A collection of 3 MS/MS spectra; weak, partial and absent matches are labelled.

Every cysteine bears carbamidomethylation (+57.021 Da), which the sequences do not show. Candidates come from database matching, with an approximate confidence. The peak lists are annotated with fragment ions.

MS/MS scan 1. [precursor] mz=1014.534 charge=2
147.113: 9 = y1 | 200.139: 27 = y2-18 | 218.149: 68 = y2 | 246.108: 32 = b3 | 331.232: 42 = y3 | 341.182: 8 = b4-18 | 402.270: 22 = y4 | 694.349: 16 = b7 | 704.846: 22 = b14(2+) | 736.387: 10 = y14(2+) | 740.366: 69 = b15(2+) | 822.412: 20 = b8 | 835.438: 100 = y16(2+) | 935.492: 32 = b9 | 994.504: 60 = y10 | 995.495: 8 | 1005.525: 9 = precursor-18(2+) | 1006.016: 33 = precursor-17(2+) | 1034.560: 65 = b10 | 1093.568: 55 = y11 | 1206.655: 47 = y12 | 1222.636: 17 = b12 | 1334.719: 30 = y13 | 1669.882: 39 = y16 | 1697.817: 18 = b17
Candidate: SGTLPTHQIVGMGEAFAIAK [almost certain, 99%]
Modified residues: none
Formula: C90H146N24O27S
Monoisotopic mass: 2027.0510 Da
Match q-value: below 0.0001
Measured neutral mass: 2027.053 Da

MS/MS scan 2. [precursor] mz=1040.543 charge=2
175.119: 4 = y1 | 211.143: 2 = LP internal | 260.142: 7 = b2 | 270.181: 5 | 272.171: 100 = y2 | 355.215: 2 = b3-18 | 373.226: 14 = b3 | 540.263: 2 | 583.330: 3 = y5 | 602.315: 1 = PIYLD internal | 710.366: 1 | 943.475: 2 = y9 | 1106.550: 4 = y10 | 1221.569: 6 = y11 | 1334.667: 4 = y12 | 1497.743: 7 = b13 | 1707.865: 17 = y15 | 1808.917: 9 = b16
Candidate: MKLPIYLDYSATTPVDPR [almost certain, 99%]
Modified residues: none
Formula: C95H150N22O28S
Monoisotopic mass: 2079.0711 Da
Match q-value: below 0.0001
Measured neutral mass: 2079.071 Da

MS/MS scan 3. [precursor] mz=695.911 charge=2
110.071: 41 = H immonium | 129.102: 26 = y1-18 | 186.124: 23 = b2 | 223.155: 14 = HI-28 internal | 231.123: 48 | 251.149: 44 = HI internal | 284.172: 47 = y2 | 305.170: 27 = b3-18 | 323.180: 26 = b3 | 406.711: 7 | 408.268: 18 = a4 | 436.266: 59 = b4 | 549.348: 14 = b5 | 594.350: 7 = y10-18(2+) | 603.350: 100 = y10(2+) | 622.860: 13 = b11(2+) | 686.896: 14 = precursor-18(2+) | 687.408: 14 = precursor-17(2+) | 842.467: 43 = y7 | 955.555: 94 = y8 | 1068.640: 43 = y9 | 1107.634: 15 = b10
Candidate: GKHIITSKIEHK [about even, 50%] / GKHLITSKIEHK [about even, 50%]
The I/L forms fit the peaks equally well.
Measured neutral mass: 1389.807 Da

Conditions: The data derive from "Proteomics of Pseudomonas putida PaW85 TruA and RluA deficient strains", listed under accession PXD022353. Organism: Pseudomonas putida KT2440. Proteins were proteolysed with trypsin. MS/MS acquired on LTQ Orbitrap XL.